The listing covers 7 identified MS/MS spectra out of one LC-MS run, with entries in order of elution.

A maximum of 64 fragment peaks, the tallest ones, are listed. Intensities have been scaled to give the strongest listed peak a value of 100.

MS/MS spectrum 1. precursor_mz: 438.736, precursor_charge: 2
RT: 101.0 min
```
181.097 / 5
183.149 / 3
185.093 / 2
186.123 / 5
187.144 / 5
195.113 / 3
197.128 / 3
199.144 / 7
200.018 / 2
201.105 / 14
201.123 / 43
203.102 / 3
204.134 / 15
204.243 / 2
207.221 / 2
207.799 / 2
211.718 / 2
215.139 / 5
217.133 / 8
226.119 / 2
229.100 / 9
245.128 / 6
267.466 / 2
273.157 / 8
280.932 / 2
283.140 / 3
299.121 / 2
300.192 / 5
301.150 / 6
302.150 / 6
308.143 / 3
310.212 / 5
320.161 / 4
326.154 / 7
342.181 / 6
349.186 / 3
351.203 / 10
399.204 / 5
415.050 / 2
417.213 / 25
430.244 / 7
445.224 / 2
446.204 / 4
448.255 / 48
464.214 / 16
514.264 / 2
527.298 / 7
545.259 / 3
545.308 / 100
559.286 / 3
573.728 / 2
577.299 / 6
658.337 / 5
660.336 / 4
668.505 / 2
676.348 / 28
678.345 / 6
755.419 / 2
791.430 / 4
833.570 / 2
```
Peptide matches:
  SIMPPFGK 99%
Modified residues: none; Bonds covered: 5 of 7; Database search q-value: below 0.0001
Fragment annotation:
* 204.13 = y2 +GK
* 351.20 = y3 +F
* 448.26 = y4 +P
* 545.31 = y5 +P
* 273.16 = y5(2+)
* 676.35 = y6 +M
* 201.12 = b2 +SI
* 186.12 = y2-H2O
* 430.24 = y4-H2O
* 195.11 = int. PP
* 201.11 = int. MP-CO
* 217.13 = int. PF-CO
* 229.10 = int. MP
* 245.13 = int. PF
* 302.15 = int. PFG
* 326.15 = int. MPP
* 342.18 = int. PPF
* 399.20 = int. PPFG

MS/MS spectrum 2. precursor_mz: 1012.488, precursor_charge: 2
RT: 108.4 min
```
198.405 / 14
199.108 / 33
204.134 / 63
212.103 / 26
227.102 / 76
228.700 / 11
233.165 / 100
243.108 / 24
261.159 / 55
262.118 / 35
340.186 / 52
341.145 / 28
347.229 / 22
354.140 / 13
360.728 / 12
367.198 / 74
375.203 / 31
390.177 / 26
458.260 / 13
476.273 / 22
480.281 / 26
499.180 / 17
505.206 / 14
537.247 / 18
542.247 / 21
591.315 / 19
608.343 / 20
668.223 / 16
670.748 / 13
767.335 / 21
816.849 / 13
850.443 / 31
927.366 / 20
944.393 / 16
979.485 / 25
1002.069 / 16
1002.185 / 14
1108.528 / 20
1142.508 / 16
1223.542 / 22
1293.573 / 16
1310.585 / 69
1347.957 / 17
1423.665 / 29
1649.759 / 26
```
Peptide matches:
  LFNPELSDEENQQLYGK 99%
Modified residues: none; Bonds covered: 12 of 16; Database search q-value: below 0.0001
Fragment annotation:
* 204.13 = y2 +GK
* 367.20 = y3 +Y
* 480.28 = y4 +L
* 608.34 = y5 +Q
* 850.44 = y7 +NQ
* 979.49 = y8 +E
* 1108.53 = y9 +E
* 1223.54 = y10 +D
* 1310.59 = y11 +S
* 1423.67 = y12 +L
* 1649.76 = y14 +PE
* 261.16 = b2 +LF
* 375.20 = b3 +N
* 591.32 = y5-NH3
* 233.17 = a2
* 199.11 = int. PE-CO
* 212.10 = int. NP
* 227.10 = int. PE
* 243.11 = int. NQ
* 262.12 = int. FN
* 340.19 = int. PEL
* 341.15 = int. NPE
* 542.25 = int. PELSD

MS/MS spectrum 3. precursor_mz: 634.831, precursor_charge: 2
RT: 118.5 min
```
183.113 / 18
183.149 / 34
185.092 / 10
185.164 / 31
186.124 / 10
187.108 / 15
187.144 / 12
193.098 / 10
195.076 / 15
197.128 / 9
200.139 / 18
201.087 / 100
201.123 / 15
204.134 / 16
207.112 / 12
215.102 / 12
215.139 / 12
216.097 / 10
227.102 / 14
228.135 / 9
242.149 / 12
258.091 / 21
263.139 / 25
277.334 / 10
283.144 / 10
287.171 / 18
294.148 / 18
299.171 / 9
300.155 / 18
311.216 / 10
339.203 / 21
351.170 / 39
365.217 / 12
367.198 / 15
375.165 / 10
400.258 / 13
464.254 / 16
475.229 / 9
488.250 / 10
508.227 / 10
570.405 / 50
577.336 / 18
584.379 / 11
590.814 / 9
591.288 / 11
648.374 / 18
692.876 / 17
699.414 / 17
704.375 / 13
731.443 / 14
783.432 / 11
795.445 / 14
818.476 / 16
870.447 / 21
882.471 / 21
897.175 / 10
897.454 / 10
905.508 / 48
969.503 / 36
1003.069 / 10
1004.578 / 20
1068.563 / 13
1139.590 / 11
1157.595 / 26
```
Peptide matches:
  AEVSSFALLGM(ox)K 99%
Modified residues: oxidation on M11; Bonds covered: 9 of 11; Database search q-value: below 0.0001
Fragment annotation:
* 294.15 = y2 +M(ox)K
* 351.17 = y3 +G
* 464.25 = y4 +L
* 577.34 = y5 +L
* 648.37 = y6 +A
* 795.45 = y7 +F
* 882.47 = y8 +S
* 969.50 = y9 +S
* 1068.56 = y10 +V
* 201.09 = b2 +AE
* 300.16 = b3 +V
* 287.17 = y3-CH4SO
* 400.26 = y4-CH4SO
* 584.38 = y6-CH4SO
* 731.44 = y7-CH4SO
* 818.48 = y8-CH4SO
* 905.51 = y9-CH4SO
* 1004.58 = y10-CH4SO

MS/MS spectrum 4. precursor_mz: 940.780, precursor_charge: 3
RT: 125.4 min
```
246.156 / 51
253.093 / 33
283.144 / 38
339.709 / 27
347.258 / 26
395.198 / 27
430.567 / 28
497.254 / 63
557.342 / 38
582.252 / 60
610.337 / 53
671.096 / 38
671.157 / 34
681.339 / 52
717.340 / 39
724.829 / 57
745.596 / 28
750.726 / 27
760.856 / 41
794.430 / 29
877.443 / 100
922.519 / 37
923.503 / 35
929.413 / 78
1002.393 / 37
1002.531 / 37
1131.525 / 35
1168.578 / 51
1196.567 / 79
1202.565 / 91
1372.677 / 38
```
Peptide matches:
  FYYSRPDAPVHDAVADDIAAEAAEAR 90%
Modified residues: none; Bonds covered: 7 of 25; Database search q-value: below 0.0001
Fragment annotation:
* 246.16 = y2 +AR
* 1131.53 = y11
* 1202.57 = y12 +A
* 1372.68 = y14 +AV
* 717.34 = b5
* 929.41 = b7 +PD
* 1196.57 = b10 +APV
* 724.83 = b12(2+) +HD
* 283.14 = a2
* 1168.58 = a10

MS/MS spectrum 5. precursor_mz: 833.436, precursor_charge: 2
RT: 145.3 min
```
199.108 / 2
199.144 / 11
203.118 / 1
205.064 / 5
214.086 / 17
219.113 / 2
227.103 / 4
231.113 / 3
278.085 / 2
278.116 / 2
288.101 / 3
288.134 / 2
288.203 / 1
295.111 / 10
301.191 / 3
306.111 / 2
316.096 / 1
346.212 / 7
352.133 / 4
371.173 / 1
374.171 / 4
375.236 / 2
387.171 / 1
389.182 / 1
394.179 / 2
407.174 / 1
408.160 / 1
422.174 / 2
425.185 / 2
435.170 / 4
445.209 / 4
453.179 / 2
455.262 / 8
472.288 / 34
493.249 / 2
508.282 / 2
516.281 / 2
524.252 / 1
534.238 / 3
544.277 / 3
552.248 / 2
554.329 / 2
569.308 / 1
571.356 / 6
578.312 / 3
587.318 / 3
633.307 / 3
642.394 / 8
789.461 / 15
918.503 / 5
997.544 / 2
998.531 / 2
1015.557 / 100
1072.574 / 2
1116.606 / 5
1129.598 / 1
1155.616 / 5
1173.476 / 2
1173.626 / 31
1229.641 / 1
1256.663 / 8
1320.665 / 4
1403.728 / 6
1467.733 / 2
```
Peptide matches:
  VVFM(ox)GTPEFAVPSLR 99%
Modified residues: oxidation on M4; Bonds covered: 12 of 14; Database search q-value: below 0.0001
Fragment annotation:
* 288.20 = y2 +LR
* 375.24 = y3 +S
* 472.29 = y4 +P
* 571.36 = y5 +V
* 642.39 = y6 +A
* 789.46 = y7 +F
* 918.50 = y8 +E
* 1015.56 = y9 +P
* 508.28 = y9(2+)
* 1116.61 = y10 +T
* 1173.63 = y11 +G
* 587.32 = y11(2+)
* 1320.67 = y12 +M(ox)
* 1467.73 = y13 +F
* 199.14 = b2 +VV
* 346.21 = b3 +F
* 493.25 = b4 +M(ox)
* 455.26 = y4-NH3
* 554.33 = y5-NH3
* 997.54 = y9-H2O
* 998.53 = y9-NH3
* 1155.62 = y11-H2O
* 578.31 = y11-H2O(2+)
* 1256.66 = y12-CH4SO
* 1403.73 = y13-CH4SO
* 633.31 = b6-H2O
* 199.11 = int. TP
* 205.06 = int. M(ox)G
* 219.11 = int. FA
* 227.10 = int. PE
* 288.10 = int. M(ox)GT-H2O
* 295.11 = int. FM(ox)
* 306.11 = int. M(ox)GT
* 352.13 = int. FM(ox)G
* 374.17 = int. PEF
* 394.18 = int. VFM(ox)
* 445.21 = int. PEFA
* 453.18 = int. FM(ox)GT
* 544.28 = int. PEFAV

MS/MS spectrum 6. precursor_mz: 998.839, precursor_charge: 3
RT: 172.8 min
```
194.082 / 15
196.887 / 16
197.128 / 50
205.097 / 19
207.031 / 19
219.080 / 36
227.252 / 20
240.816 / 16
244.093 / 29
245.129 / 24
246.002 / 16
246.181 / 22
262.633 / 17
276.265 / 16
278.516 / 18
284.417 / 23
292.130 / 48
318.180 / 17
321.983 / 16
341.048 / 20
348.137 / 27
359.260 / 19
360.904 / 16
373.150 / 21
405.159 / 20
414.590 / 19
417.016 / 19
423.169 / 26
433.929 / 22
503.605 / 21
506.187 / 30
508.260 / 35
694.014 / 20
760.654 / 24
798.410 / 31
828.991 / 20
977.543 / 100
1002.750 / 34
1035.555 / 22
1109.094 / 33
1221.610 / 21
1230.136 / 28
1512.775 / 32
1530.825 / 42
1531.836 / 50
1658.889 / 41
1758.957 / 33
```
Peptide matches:
  MSFGIQDFDPVVQAEINRPQSFELVK 90%
Modified residues: none; Bonds covered: 8 of 25; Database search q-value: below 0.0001
Fragment annotation:
* 246.18 = y2 +VK
* 359.26 = y3 +L
* 1530.83 = y13
* 1658.89 = y14 +Q
* 977.54 = y17(2+) +PVV
* 1230.14 = y21(2+)
* 219.08 = b2 +MS
* 423.17 = b4 +FG
* 1221.61 = y21-NH3(2+)
* 348.14 = b3-H2O
* 405.16 = b4-H2O
* 292.13 = int. SFG
* 318.18 = int. FGI
* 506.19 = int. QDFD
* 1531.84 = y13+i

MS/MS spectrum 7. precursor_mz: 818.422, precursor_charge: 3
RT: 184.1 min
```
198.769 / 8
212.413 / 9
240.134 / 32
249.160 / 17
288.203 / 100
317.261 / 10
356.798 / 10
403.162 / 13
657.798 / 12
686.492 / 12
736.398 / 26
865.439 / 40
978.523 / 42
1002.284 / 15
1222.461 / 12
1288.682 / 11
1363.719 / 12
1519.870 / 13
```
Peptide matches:
  GFTDEKIEAVEKQLESVFDIR 90%
Modified residues: none; Bonds covered: 5 of 20; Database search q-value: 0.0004
Fragment annotation:
* 288.20 = y2 +IR
* 736.40 = y6
* 865.44 = y7 +E
* 978.52 = y8 +L
* 1363.72 = y11 +EKQ
* 403.16 = b4-H2O

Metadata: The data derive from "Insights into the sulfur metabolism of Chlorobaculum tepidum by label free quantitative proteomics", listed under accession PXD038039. The sample material stems from Chlorobaculum tepidum TLS. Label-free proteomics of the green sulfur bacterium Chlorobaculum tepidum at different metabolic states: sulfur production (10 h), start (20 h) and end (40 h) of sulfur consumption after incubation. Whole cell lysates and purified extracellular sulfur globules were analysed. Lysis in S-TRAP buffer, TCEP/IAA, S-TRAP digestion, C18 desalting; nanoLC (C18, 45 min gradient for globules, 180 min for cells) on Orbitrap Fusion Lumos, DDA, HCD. Sample details: material: whole cell lysate; time: 40 hours post incubation. Digestion protease: trypsin. Precursors were fragmented using HCD.